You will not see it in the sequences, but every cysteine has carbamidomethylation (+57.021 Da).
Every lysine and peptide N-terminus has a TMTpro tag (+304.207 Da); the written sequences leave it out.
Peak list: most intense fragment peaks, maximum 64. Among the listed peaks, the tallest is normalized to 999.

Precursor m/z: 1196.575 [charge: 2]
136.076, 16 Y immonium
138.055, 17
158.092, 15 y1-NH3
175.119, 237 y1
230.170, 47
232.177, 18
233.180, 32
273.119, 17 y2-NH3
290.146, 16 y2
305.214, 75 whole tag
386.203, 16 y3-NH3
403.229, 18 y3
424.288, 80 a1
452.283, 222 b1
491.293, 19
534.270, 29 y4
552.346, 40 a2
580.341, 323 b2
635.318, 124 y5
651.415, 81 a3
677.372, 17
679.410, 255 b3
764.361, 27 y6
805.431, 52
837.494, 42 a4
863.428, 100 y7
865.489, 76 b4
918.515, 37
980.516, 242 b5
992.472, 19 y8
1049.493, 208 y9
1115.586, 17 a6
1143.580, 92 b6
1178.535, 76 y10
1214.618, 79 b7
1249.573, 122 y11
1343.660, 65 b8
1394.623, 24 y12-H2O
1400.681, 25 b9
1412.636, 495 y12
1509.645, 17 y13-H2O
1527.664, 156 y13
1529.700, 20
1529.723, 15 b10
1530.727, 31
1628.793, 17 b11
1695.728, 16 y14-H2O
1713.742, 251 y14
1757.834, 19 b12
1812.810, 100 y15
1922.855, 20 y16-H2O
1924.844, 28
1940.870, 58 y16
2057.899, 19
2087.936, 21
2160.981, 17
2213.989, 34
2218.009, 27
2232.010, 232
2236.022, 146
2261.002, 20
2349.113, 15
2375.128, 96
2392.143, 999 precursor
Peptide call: FQVWDYAEGEVETMLDR (confidence 0.99)
Modifications: only the fixed ones; Cleavages seen: 16 of 16; Source protein: 5-hydroxymethyl-dUMP N-hydrolase (Dnph1, O35820); Protein positions: 129-145; Organism: Rattus norvegicus; Precursor neutral mass: 2391.135 Da; Residues whose order the peaks leave open: none

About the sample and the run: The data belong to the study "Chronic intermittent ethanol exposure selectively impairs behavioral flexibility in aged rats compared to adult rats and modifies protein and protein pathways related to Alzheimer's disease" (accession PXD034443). Origin (species): Rattus norvegicus. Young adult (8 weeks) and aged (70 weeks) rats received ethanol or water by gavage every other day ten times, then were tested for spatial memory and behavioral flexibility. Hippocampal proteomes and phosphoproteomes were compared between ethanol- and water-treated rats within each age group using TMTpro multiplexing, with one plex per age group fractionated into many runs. The enzyme used for digestion was trypsin. Instrument = Q Exactive HF.